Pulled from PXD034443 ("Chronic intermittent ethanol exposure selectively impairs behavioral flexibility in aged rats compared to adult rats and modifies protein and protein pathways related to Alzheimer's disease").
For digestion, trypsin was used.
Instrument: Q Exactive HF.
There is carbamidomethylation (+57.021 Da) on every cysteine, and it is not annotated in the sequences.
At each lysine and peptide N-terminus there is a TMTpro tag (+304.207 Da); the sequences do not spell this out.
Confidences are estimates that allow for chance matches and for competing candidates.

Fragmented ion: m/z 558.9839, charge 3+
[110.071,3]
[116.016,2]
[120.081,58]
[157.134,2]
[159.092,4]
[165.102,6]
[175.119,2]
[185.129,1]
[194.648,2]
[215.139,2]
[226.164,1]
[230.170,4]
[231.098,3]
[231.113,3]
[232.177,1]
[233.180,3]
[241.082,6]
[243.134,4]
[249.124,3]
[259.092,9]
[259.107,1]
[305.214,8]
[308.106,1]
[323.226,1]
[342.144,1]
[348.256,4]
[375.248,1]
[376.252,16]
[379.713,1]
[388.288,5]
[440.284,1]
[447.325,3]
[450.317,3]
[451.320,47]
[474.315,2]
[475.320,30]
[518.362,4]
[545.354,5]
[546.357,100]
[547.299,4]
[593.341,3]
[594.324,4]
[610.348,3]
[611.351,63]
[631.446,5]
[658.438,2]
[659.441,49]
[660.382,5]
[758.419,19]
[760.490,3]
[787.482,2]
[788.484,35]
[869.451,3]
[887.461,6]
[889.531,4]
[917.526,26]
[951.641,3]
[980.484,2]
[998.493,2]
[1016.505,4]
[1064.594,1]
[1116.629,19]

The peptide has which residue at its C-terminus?
K = lysine.

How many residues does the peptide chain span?
Its length is 9 residues.

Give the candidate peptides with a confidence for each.
AVAIEEFCK
Confidence in the match: confident

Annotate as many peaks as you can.
y(1) = 451.320, y(1)^2+ = 226.164, y(2) = 611.351, y(3) = 758.419, y(3)^2+ = 379.713, y(4) = 887.461, y(5) = 1016.505, b(1) = 376.252, b(2) = 475.320, b(3) = 546.357, b(4) = 659.441, b(5) = 788.484, b(6) = 917.526, b(7) = 1064.594, y(2)-H2O = 593.341, y(2)-NH3 = 594.324, y(4)-H2O = 869.451, y(5)-H2O = 998.493, a(1) = 348.256, a(2) = 447.325, a(3) = 518.362, a(4) = 631.446, a(5) = 760.490, a(6) = 889.531, AI-CO internal = 157.134, AI internal = 185.129, IE-CO internal = 215.139, EE-CO internal = 231.098, EE-H2O internal = 241.082, IE internal = 243.134, EE internal = 259.092, FC internal = 308.106, imm. F = 120.081, tag ion = 305.214

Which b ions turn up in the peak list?
b1, b2, b3, b4, b5, b6 and b7.

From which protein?
Palmitoyl-protein thioesterase ABHD10, mitochondrial (Abhd10, Q5I0K5), residues 84 to 92.